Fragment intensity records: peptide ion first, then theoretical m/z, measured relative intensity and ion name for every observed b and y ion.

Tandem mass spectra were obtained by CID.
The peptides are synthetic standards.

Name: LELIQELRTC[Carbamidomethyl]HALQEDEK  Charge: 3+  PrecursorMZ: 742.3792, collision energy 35
243.134 9 b2
260.616 1 y4^2
276.155 9 y2
356.218 10 b3
381.187 1 y6^2
391.182 3 y3
469.302 3 b4
485.235 6 y8^2
498.298 3 b8^2
520.225 4 y4
548.822 3 b9^2
565.251 3 y9^2
597.361 4 b5
615.775 3 y10^2
628.837 5 b10^2
648.284 6 y5
693.825 12 y11^2
697.366 15 b11^2
726.403 15 b6
732.885 21 b12^2
750.367 7 y12^2
761.368 7 y6
789.427 9 b13^2
814.888 13 y13^2
832.405 11 y7
839.487 2 b7
853.456 12 b14^2
878.918 50 y14^2
917.978 11 b15^2
935.460 49 y15^2
969.464 6 y8
975.491 100 b16^2
992.002 76 y16^2
995.588 3 b8
1040.012 10 b17^2
1056.523 12 y17^2
1096.636 3 b9
1129.494 3 y9
1230.542 2 y10
1256.667 4 b10

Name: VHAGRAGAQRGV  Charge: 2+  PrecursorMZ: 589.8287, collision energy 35
237.135 14 b2
308.172 5 b3
424.728 1 b9^2
471.765 4 y10^2
502.778 21 b10^2
521.294 4 b5
530.305 1 y5
531.289 22 b11^2
540.294 100 y11^2
658.363 10 y7
720.390 2 b8
848.449 2 b9

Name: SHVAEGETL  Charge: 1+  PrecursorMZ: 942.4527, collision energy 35
324.167 18 b3
395.204 18 b4
524.246 49 b5
548.256 3 y5
581.268 15 b6
619.293 16 y6
710.310 100 b7
718.362 16 y7
811.358 83 b8
855.421 1 y8

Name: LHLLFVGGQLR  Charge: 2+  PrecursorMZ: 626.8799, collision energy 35
251.150 61 b2
288.203 4 y2
364.234 77 b3
416.262 4 y3
419.253 1 b8^2
445.266 2 y8^2
473.283 20 y4
477.318 30 b4
483.282 4 b9^2
501.808 11 y9^2
530.305 69 y5
539.824 3 b10^2
570.338 27 y10^2
723.455 46 b6
776.441 86 y7
780.477 13 b7
837.498 4 b8
889.525 81 y8
965.557 6 b9
1002.609 100 y9
1078.641 8 b10

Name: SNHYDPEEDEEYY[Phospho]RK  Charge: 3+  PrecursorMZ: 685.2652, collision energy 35
303.214 2 y2
339.141 7 b3
355.157 6 y4^2
357.646 2 b6^2
419.678 3 y5^2
422.167 1 b7^2
484.200 12 y6^2
486.688 3 b8^2
502.204 6 b4
541.713 10 y7^2
544.202 4 b9^2
546.244 8 y3
606.234 8 y8^2
608.723 2 b10^2
617.231 17 b5
670.756 100 y9^2
709.307 8 y4
714.284 2 b6
719.282 70 y10^2
754.776 1 b12^2
776.796 26 y11^2
838.349 1 y5
843.327 4 b7
858.327 50 y12^2
926.857 17 y13^2
954.341 4 b14^2
967.392 3 y6
972.369 3 b8
1082.419 3 y7
1087.396 5 b9
1216.439 1 b10
1437.557 1 y10

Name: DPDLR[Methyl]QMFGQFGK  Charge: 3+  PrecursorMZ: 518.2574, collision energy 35
204.134 2 y2
213.087 8 b2
240.134 1 y4^2
268.645 2 y5^2
306.161 5 b5^2
328.114 12 b3
342.179 8 y6^2
351.203 5 y3
370.190 18 b6^2
407.699 4 y7^2
435.711 33 b7^2
441.198 11 b4
471.729 8 y8^2
479.261 6 y4
509.245 77 b8^2
536.283 48 y5
537.755 13 b9^2
556.787 40 y9^2
601.785 1 b10^2
611.315 7 b5
613.329 37 y10^2
670.843 100 y11^2
675.319 7 b11^2
683.351 65 y6
703.830 4 b12^2
719.369 5 y12^2
739.373 11 b6
814.392 9 y7
870.414 6 b7
942.450 4 y8

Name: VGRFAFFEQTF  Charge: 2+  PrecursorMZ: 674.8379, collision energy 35
267.134 17 y2
395.193 8 y3
460.267 8 b4
477.745 17 b8^2
524.235 17 y4
531.304 25 b5
541.775 50 b9^2
592.298 100 b10^2
625.304 17 y10^2
818.372 8 y6
825.441 42 b7
889.409 17 y7
954.483 42 b8
1082.542 42 b9

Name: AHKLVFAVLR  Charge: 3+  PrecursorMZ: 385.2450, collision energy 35
175.119 19 y1
194.139 3 y3^2
209.103 19 b2
225.645 10 b4^2
229.658 7 y4^2
275.179 17 b5^2
288.203 40 y2
303.192 36 y5^2
337.198 4 b3
348.713 37 b6^2
352.726 9 y6^2
387.271 3 y3
433.766 11 b8^2
450.282 10 b4
458.309 100 y4
473.316 48 y8^2
490.308 3 b9^2
541.845 16 y9^2
549.351 28 b5
605.377 37 y5
696.419 6 b6
704.445 2 y6
767.456 3 b7
817.529 2 y7

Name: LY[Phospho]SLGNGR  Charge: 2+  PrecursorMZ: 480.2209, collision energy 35
175.119 1 y1
232.140 7 y2
346.183 9 y3
357.121 62 b2
403.205 59 y4
423.679 1 y7^2
444.153 25 b3
516.289 18 y5
557.237 12 b4
603.321 100 y6
614.259 2 b5
728.302 2 b6
846.351 16 y7

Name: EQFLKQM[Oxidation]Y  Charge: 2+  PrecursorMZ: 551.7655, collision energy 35
182.081 13 y1
258.108 8 b2
329.117 10 y2
387.711 62 b6^2
405.177 5 b3
423.215 22 y6^2
457.175 17 y3
461.229 12 b7^2
487.244 2 y7^2
518.261 5 b4
585.270 100 y4
698.354 28 y5
774.414 2 b6
845.423 29 y6
921.450 5 b7